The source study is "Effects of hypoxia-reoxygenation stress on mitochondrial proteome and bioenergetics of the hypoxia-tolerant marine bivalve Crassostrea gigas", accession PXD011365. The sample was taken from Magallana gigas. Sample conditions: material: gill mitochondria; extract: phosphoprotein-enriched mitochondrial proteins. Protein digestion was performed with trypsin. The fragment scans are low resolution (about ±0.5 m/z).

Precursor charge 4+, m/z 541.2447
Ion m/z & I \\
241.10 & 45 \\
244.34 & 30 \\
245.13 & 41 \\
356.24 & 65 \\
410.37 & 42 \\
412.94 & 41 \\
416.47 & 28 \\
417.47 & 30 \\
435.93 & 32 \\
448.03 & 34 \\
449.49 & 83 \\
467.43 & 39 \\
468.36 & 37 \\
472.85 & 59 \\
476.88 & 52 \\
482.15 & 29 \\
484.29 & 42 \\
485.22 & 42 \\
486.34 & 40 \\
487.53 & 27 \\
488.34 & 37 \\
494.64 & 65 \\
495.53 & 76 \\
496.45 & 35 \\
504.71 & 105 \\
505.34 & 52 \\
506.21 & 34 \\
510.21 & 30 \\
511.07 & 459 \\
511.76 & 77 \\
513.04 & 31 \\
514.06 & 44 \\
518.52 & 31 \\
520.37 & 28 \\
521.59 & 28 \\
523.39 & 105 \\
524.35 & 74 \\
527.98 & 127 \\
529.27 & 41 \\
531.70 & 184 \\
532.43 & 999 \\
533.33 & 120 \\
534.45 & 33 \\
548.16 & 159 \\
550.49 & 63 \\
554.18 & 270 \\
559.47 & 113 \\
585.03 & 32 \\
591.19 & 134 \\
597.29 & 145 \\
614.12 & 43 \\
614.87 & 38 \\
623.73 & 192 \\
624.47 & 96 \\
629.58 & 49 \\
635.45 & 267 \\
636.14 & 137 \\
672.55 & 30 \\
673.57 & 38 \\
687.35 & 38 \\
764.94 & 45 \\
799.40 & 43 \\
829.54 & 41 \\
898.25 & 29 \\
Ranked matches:
1. EEDEEGKVEEEKDEDKPK (prob. 99%)
Molecular formula: C88H140N22O41
Monoisotopic mass: 2160.9546 Da
Mass error: -2.3 ppm
Backbone bonds with an ion: 7 of 17
Fragment ions: 511.07 -> y13 3+ | 554.18 -> y14 3+ | 635.45 -> y16 3+ | 623.73 -> y10 2+ | 597.29 -> y15 3+ | 559.47 -> y9 2+ or b14 3+ | 523.39 -> b9 2+ | 449.49 -> y11 3+ | 241.10 -> b2-H2O